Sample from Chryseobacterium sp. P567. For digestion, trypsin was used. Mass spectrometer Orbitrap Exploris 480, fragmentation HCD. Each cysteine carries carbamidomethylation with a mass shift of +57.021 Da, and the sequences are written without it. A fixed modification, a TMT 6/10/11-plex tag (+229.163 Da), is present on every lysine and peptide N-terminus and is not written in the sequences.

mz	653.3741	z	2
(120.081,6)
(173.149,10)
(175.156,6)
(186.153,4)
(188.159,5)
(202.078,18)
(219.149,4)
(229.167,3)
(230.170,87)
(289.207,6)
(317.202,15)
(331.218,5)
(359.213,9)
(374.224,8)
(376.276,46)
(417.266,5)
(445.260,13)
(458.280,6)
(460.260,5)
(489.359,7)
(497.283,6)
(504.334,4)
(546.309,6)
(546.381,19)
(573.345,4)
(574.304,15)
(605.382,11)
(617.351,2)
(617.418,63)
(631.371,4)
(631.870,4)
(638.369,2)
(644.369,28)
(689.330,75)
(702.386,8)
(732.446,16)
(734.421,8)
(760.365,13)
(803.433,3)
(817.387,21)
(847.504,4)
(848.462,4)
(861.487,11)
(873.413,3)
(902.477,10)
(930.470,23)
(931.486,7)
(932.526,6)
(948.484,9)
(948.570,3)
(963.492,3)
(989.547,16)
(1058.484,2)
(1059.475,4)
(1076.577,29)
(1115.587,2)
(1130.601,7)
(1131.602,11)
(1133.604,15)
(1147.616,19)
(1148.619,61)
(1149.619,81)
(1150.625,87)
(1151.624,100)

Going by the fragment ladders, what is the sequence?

The precursor's neutral mass is 1304.734 Da, given m/z 653.3741 and charge 2+.

y series, read from the C-terminus, beginning at water plus a proton (19.018):
y1 376.276: +357.258 = K(+229.16)
y2 489.359: +113.083 = L/I
y3 546.381: +57.022 = G
y4 617.418: +71.037 = A
y5 732.446: +115.028 = D
y6 861.487: +129.041 = E
y7 932.526: +71.039 = A
y8 989.547: +57.021 = G
Whole peptide (MH+) minus the last y ion: 316.19 = S with the terminal +229.16

b ladder, starting at 1.007 for a proton, read from the N-terminus:
b1 317.202: +316.195 = S with the terminal +229.16
b2 374.224: +57.022 = G
b3 445.260: +71.036 = A
b4 574.304: +129.044 = E
b5 689.330: +115.026 = D
b6 760.365: +71.035 = A
b7 817.387: +57.022 = G
b8 930.470: +113.083 = L/I
The gap from the last b ion to the whole peptide (MH+, less water) is 357.26, which corresponds to K(+229.16)

The match is the peptide SGAEDAGLK. Its calculated mass is 1304.734 Da. The masses do not tell L from I, so that choice is not read from the ladders.

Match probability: 0.99
Fragment ions: whole tag (230.170), a1 (289.207), b1 (317.202), b2 (374.224), y1 (376.276), a3 (417.266), b3 (445.260), y2 (489.359), a4 (546.309), y3 (546.381), b4 (574.304), y4 (617.418), parent-H2O^2 (644.369), b5 (689.330), y5 (732.446), b6 (760.365), b7 (817.387), y6 (861.487), a8 (902.477), b8 (930.470), y7 (932.526), y8 (989.547)